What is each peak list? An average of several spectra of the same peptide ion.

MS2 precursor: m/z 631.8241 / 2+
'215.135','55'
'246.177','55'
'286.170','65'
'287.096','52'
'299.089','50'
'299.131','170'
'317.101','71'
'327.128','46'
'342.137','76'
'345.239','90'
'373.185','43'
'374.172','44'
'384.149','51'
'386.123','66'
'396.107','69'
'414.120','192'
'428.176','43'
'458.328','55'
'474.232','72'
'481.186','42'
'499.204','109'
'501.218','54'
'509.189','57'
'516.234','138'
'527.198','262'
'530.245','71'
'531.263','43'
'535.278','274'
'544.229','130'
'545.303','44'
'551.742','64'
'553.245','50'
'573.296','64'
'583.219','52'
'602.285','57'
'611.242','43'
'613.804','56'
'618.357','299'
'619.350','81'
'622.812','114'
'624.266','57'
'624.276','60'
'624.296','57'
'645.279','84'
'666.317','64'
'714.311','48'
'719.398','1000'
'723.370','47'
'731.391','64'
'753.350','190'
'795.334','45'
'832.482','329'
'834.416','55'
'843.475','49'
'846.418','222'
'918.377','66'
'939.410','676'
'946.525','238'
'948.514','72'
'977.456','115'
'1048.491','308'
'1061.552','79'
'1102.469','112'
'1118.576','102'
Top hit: GSGDNITC(+57.02)IVVK
Certainty: 99%
Modified residues: carbamidomethylation on C8 | Molecular formula: C52H91N15O19S
Identified fragments: 215.135 int(IT), 246.177 y2, 287.096 int(GDN), 299.089 b4-H2O, 317.101 b4, 345.239 y3, 373.185 int(C(+57.02)IV), 414.120 b5-NH3, 458.328 y4, 474.232 int(TC(+57.02)IV), 516.234 a6, 527.198 b6-NH3, 544.229 b6, 618.357 y5, 619.350 y5+i, 622.812 prec-H2O^2, 645.279 b7, 719.398 y6, 832.482 y7, 918.377 b9, 946.525 y8, 1061.552 y9, 1118.576 y10

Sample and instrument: Organism: Zea mays. Acquired with CID fragmentation.